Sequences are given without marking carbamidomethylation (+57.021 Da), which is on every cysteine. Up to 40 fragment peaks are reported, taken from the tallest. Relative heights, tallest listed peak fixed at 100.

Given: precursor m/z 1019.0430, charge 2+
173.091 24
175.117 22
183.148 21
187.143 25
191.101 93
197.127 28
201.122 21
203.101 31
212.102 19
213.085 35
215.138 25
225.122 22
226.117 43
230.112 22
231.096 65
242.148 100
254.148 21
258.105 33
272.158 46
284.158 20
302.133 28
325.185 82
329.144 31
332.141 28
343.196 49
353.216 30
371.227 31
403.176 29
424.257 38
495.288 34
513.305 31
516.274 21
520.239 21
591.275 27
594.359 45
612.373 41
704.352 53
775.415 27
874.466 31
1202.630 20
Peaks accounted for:
- 191.101: y2
- 242.148: b2
- 343.196: b3
- 513.305: b5
- 612.373: b6
- 1202.630: b11
- 173.091: y2-H2O
- 302.133: y3-H2O
- 403.176: y4-H2O
- 704.352: y7-H2O
- 225.122: b2-NH3
- 325.185: b3-H2O
- 424.257: b4-H2O
- 495.288: b5-H2O
- 594.359: b6-H2O
- 187.143: internal TI-CO
- 197.127: internal TI-H2O
- 201.122: internal TV
- 203.101: internal TE-CO
- 212.102: internal QT-H2O
- 213.085: internal TE-H2O
- 215.138: internal TI
- 230.112: internal QT
- 231.096: internal TE
- 254.148: internal TVA-H2O
- 258.105: internal QE
- 272.158: internal TVA
- 329.144: internal QEA
- 332.141: internal TET
- 371.227: internal TVAV
- 520.239: internal YVQE
Leading candidate: LQTVAVYVQEALSTITETA, fairly high
Modified residues: none
Elemental formula: C90H149N21O32
Theoretical neutral mass: 2036.0678 Da
Matched intensity: 83%
Bond coverage: 6 of 18
Taxon: Phaeodactylum tricornutum
Observed mass: 2036.071 Da
Stretches of unproven order: L1-Q2, V4-A5, Y7-A11, L12-E17, T18-A19

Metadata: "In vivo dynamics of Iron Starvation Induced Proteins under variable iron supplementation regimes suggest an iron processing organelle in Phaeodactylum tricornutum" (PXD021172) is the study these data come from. Sample organism: Phaeodactylum tricornutum. Sample conditions: material: cells. The protease used was trypsin. Instrument = Q Exactive Plus.